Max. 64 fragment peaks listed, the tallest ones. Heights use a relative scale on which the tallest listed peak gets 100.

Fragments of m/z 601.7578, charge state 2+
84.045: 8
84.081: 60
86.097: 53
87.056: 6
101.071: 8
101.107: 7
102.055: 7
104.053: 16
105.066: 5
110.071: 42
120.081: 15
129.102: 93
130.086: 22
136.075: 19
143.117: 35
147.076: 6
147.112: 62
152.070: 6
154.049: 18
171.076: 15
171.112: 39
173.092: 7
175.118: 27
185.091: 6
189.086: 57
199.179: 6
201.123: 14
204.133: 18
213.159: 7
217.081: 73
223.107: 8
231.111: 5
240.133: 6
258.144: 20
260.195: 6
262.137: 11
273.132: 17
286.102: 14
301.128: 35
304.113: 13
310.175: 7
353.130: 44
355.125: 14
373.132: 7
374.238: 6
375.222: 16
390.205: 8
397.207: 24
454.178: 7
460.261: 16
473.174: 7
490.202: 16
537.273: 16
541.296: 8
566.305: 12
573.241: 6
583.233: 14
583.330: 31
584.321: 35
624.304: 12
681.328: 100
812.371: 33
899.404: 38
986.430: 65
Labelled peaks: 84.05 (imm E-H2O), 101.07 (imm Q), 102.06 (imm E), 104.05 (imm M), 120.08 (imm F), 175.12 (y1+), 189.09 (a2+), 217.08 (b2+), 286.10 (b3-H2O+), 304.11 (b3+), 373.13 (b4-H2O+), 390.21 (y3+), 537.27 (y4+), 624.30 (y5+), 681.33 (y6+), 812.37 (y7+), 899.40 (y8+), 986.43 (y9+)
Best hit: SESSMGSFSQR
Reliability: 0.99
Also possible: none
PTMs: none | Chemical formula: C47H75N15O20S | Theoretical neutral mass: 1201.5034 Da | Error: -1.9 ppm | Share of listed intensity explained: 36% | Backbone bonds with an ion: 8 of 10 | Neutral mass: 1201.501 Da

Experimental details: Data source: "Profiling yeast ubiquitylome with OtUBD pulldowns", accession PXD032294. The sample is from Saccharomyces cerevisiae. Sample conditions: material: whole cell lysate, affinity pulldown eluate; medium: YPD; time: mid-exponential phase. Digest: trypsin. These spectra were measured on Q Exactive.